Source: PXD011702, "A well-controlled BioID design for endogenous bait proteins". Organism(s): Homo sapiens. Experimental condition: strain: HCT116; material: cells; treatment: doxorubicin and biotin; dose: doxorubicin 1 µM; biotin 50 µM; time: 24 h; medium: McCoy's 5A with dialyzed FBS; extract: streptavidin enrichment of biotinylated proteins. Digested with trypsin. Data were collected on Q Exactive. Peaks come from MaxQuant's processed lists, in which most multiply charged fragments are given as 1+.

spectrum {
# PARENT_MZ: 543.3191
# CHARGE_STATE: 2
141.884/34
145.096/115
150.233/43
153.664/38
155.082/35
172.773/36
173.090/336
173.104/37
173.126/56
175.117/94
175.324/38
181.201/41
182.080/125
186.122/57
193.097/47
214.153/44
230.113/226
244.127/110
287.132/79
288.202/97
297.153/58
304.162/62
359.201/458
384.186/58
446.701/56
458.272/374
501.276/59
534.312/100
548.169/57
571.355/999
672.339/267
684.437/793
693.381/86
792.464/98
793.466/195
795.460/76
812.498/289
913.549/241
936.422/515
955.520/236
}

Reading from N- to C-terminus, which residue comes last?
Arginine, symbol R.

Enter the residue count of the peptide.
10 residues in total.

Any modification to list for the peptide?
The answer is no.

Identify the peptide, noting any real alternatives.
TATQLLVPSR
Probability: 0.99

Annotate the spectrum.
a2 145.096; b2-H2O 155.082; b2 173.090; y1 175.117; int TQ 230.113; y3 359.201; b4-H2O 384.186; y4 458.272; precursor-H2O 2+ 534.312; y5 571.355; y6 684.437; y7-NH3 795.460; y7 812.498; y8 913.549

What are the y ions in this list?
y1, y3, y4, y5, y6, y7 and y8.

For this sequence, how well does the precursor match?
The m/z calculates to 543.3193, so the error is -0.4 ppm.